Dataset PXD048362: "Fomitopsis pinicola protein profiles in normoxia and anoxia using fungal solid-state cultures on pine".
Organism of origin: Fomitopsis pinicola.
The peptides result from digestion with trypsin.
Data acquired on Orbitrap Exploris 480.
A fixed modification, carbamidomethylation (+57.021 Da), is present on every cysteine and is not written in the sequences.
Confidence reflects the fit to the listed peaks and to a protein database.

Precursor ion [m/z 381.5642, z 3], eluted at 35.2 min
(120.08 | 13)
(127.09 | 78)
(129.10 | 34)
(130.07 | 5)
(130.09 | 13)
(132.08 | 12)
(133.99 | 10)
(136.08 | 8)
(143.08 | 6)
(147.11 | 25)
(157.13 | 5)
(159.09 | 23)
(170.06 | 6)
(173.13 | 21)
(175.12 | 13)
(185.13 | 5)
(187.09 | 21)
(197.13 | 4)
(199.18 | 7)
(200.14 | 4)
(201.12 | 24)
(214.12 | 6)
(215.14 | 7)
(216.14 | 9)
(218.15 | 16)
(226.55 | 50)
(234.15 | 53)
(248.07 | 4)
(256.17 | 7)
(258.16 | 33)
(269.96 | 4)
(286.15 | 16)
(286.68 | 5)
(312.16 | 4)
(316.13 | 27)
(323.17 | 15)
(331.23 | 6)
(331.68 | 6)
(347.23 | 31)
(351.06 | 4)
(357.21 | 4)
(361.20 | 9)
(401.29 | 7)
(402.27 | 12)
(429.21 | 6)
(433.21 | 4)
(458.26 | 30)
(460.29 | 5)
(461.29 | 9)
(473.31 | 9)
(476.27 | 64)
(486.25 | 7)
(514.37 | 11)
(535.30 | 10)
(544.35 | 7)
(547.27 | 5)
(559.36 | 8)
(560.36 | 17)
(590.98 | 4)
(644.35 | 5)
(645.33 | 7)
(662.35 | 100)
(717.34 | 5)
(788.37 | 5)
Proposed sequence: IKDEIAAALAK - good, 90%
Mods: none; Monoisotopic mass: 1141.6707 Da; Precursor error: +0.1 ppm; Backbone bonds with an ion: 8 of 10; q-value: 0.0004; Source protein: Dihydroorotate dehydrogenase (quinone), mitochondrial (FOMPIDRAFT_1023363, S8EDI6); Position in protein: 350-360; Order not fixed by the main ion series: I1-D3
Assignments:
(120.08 | 13) = unassigned
(127.09 | 78) = unassigned
(129.10 | 34) = y1-H2O
(130.07 | 5) = unassigned
(130.09 | 13) = y1-NH3
(132.08 | 12) = unassigned
(133.99 | 10) = unassigned
(136.08 | 8) = unassigned
(143.08 | 6) = unassigned
(147.11 | 25) = y1
(157.13 | 5) = unassigned
(159.09 | 23) = unassigned
(170.06 | 6) = unassigned
(173.13 | 21) = unassigned
(175.12 | 13) = unassigned
(185.13 | 5) = unassigned
(187.09 | 21) = unassigned
(197.13 | 4) = unassigned
(199.18 | 7) = unassigned
(200.14 | 4) = y2-H2O
(201.12 | 24) = y2-NH3
(214.12 | 6) = unassigned
(215.14 | 7) = unassigned
(216.14 | 9) = unassigned
(218.15 | 16) = y2
(226.55 | 50) = unassigned
(234.15 | 53) = unassigned
(248.07 | 4) = unassigned
(256.17 | 7) = unassigned
(258.16 | 33) = unassigned
(269.96 | 4) = unassigned
(286.15 | 16) = unassigned
(286.68 | 5) = unassigned
(312.16 | 4) = unassigned
(316.13 | 27) = unassigned
(323.17 | 15) = unassigned
(331.23 | 6) = y3
(331.68 | 6) = unassigned
(347.23 | 31) = unassigned
(351.06 | 4) = unassigned
(357.21 | 4) = b3
(361.20 | 9) = unassigned
(401.29 | 7) = unassigned
(402.27 | 12) = y4
(429.21 | 6) = unassigned
(433.21 | 4) = unassigned
(458.26 | 30) = a4
(460.29 | 5) = unassigned
(461.29 | 9) = unassigned
(473.31 | 9) = y5
(476.27 | 64) = unassigned
(486.25 | 7) = b4
(514.37 | 11) = unassigned
(535.30 | 10) = unassigned
(544.35 | 7) = y6
(547.27 | 5) = unassigned
(559.36 | 8) = unassigned
(560.36 | 17) = unassigned
(590.98 | 4) = unassigned
(644.35 | 5) = unassigned
(645.33 | 7) = unassigned
(662.35 | 100) = unassigned
(717.34 | 5) = unassigned
(788.37 | 5) = unassigned